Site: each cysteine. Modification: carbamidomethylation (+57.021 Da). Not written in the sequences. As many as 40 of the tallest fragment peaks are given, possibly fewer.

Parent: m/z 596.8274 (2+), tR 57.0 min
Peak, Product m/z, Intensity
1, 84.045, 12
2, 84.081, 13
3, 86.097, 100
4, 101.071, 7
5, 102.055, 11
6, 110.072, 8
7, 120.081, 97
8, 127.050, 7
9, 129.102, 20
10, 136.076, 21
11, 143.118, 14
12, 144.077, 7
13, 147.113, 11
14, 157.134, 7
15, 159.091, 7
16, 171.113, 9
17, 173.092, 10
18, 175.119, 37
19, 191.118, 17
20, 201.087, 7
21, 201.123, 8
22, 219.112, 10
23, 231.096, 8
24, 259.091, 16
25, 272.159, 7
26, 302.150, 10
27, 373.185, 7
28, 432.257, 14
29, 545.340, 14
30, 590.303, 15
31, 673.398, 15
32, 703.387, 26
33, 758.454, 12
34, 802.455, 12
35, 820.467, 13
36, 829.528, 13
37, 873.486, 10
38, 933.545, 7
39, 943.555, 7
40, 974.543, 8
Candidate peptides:
1) AFTAVIATWGR	almost certain
Elemental formula: C56H85N15O14
Mass error: +0.2 ppm
Matched intensity: 61%
Bonds covered: 6 of 10
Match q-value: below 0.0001
Protein: Uncharacterized protein (PHATRDRAFT_49642, B7GBB3)
Protein positions: 537-547
Species: Phaeodactylum tricornutum
Residues whose order the peaks leave open: A1-F2, A7-G10
Ion assignments: {"imm(L/I)": 86.10, "imm(F)": 120.08, "internal AV-CO": 143.12, "imm(W)": 159.09, "internal AV": 171.11, "internal TA": 173.09, "y1": 175.12, "a2": 191.12, "b2": 219.11, "internal TAV": 272.16, "b3-H2O": 302.15, "b4-H2O": 373.19, "y5": 590.30, "y6": 703.39, "y7": 802.46, "y8": 873.49, "y9": 974.54}

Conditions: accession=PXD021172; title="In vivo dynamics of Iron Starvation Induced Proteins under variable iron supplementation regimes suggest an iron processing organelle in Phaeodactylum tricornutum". Material from Phaeodactylum tricornutum was analysed. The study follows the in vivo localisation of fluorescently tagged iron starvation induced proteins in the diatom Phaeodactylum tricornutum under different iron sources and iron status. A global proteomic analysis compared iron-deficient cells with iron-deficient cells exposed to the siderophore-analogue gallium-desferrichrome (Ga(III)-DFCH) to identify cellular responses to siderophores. Conditions of this sample: material: cells. Protease used: trypsin. Acquisition was done on Q Exactive Plus.